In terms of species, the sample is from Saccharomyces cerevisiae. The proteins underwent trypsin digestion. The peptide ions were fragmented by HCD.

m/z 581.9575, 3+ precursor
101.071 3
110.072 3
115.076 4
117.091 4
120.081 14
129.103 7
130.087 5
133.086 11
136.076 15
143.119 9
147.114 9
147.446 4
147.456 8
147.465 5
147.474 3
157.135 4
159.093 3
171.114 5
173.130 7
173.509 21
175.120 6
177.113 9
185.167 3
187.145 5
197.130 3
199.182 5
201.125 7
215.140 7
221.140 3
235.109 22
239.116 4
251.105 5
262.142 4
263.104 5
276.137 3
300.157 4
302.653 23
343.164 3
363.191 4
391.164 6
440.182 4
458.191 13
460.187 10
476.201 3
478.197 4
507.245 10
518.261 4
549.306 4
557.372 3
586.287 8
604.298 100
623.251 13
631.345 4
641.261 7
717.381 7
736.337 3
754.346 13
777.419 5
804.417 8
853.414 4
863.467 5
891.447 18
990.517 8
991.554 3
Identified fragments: 147.114 is y1 +K; 262.142 is y2 +D; 363.191 is y3 +T; 507.245 is y5 +GS; 604.298 is y6 +P; 302.653 is y6 2+; 717.381 is y7 +L; 804.417 is y8 +S; 891.447 is y9 +S; 990.517 is y10 +V; 263.104 is b2 +DF; 391.164 is b3 +Q; 478.197 is b4 +S; 641.261 is b5 +Y; 754.346 is b6 +I; 853.414 is b7 +V; 129.103 is y1-H2O; 130.087 is y1-NH3; 586.287 is y6-H2O; 460.187 is b4-H2O; 623.251 is b5-H2O; 736.337 is b6-H2O; 235.109 is a2; 173.130 is int. SL-CO; 201.125 is int. SL; 251.105 is int. SY; 276.137 is int. FQ; 343.164 is int. PGST; 458.191 is int. PGSTD; 101.071 is Imm-Q; 120.081 is Imm-F; 136.076 is Imm-Y
Proposed peptide: DFQSYIVSSLPGSTDK [almost certain]
PTMs: none | Molecular formula: C77H118N18O28 | Calculated mass: 1742.8363 Da | Explained intensity: 69% | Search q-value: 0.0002 | Neutral mass: 1742.851 Da